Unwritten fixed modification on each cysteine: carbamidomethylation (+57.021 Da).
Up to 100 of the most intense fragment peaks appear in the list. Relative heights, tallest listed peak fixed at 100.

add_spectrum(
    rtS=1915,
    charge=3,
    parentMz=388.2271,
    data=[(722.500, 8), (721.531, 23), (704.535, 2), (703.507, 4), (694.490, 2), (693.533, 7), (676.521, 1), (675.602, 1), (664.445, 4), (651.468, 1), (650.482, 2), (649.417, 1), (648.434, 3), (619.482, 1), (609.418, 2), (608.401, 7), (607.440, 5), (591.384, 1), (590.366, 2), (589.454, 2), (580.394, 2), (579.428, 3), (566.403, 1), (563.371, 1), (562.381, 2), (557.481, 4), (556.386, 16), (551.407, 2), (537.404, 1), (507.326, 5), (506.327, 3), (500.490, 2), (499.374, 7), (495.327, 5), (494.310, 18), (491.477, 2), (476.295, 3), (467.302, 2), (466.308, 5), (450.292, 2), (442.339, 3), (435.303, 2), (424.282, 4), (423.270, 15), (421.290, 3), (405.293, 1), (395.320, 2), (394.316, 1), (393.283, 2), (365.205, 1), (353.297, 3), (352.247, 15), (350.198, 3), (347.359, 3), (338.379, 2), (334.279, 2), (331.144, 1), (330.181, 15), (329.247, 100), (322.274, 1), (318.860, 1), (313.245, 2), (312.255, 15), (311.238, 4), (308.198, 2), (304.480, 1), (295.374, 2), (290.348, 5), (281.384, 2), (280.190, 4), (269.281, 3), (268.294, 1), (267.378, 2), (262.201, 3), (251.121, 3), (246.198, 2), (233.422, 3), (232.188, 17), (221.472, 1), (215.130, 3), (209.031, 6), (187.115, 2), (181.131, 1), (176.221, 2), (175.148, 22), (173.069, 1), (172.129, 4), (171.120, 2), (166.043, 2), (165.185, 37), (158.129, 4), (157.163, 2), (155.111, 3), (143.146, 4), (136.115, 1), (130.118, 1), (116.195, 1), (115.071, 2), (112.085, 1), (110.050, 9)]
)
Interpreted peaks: -
Proposed sequence: TLHAALGGLPGR [weak, 60%]

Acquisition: Recorded for this sample: run type: standard. Fragmentation type: HCD. No biological sample was used; the peptides were synthesised.